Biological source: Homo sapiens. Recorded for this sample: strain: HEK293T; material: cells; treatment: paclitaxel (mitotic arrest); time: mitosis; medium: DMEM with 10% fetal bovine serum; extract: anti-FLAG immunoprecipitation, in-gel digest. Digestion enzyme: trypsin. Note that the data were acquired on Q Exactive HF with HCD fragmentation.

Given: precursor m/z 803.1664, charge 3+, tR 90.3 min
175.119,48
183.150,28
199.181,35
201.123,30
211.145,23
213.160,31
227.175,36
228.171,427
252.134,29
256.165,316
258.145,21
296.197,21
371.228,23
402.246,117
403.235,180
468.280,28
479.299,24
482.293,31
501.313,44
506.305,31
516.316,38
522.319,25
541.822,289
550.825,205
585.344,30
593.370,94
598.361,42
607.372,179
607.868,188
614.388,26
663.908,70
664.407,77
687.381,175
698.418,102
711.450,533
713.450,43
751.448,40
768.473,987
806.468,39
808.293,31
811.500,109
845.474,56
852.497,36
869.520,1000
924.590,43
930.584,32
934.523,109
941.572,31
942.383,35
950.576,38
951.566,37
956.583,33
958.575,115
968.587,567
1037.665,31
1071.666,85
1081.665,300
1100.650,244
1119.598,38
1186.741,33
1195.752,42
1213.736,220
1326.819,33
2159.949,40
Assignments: 175.119 -> y1 | 183.150 -> PL-CO internal | 199.181 -> LL-CO internal | 201.123 -> VT internal | 211.145 -> PL internal | 213.160 -> LV internal | 227.175 -> LL internal | 228.171 -> a2 | 256.165 -> b2 | 258.145 -> SGL internal | 371.228 -> SGLL internal | 402.246 -> y3 | 403.235 -> b3 | 501.313 -> y4 | 516.316 -> b4 | 522.319 -> b9(2+) | 541.822 -> b10-H2O(2+) | 550.825 -> b10(2+) | 598.361 -> b11-H2O(2+) | 607.372 -> b11(2+) | 614.388 -> y5 | 663.908 -> b12(2+) | 664.407 -> b12(2+)+i | 711.450 -> y6 | 751.448 -> y7-NH3 | 768.473 -> y7 | 811.500 -> b15-H2O(2+) | 852.497 -> y8-NH3 | 869.520 -> y8 | 950.576 -> y9-H2O | 951.566 -> y9-NH3 | 956.583 -> b8 | 968.587 -> y9 | 1081.665 -> y10 | 1100.650 -> b10 | 1213.736 -> b11 | 1326.819 -> b12
Suggested sequence: [Carbamidomethyl]-VVFLKQLASGLLLVTGPLVLNR
How sure: 0.70
Runners-up: none